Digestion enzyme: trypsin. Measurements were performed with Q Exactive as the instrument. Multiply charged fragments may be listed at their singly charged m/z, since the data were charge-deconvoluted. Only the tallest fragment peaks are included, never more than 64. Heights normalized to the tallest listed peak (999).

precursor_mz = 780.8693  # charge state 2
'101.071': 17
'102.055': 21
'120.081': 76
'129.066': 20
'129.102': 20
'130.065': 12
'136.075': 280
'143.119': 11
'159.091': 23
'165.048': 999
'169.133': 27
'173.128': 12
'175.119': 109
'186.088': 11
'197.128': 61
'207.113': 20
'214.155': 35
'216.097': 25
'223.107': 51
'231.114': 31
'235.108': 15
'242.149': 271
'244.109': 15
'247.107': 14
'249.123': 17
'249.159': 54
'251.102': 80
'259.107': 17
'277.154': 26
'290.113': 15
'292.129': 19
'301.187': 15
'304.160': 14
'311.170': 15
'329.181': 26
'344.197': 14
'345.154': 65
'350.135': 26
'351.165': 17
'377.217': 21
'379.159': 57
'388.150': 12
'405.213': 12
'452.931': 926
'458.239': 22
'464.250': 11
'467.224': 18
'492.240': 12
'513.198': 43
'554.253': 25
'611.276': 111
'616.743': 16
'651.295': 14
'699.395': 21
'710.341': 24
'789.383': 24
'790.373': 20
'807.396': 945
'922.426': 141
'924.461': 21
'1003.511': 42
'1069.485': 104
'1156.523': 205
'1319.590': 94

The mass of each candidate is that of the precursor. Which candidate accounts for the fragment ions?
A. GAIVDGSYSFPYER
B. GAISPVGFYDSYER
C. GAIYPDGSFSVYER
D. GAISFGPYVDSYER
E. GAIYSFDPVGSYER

Chosen: E (GAIYSFDPVGSYER). Ion matches (b and y): 6 for A, 8 for B, 8 for C, 8 for D and 15 for E.

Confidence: 0.99
Interpreted peaks: a2 101.071; imm E 102.055; imm F 120.081; b2 129.066; imm Y 136.075; int. PV-CO 169.133; y1 175.119; int. PV 197.128; int. SF-CO 207.113; a3 214.155; int. YS-CO 223.107; int. SF 235.108; b3 242.149; int. IY-CO 249.159; int. YS 251.102; int. IY 277.154; y2 304.160; int. SFD 350.135; a4 377.217; b4 405.213; a5 464.250; y3 467.224; b5 492.240; int. YSFD 513.198; y4 554.253; y5 611.276; y11-H2O++ 651.295; y6 710.341; y7-H2O 789.383; y7-NH3 790.373; y7 807.396; y8 922.426; y9 1069.485; y10 1156.523; y11 1319.590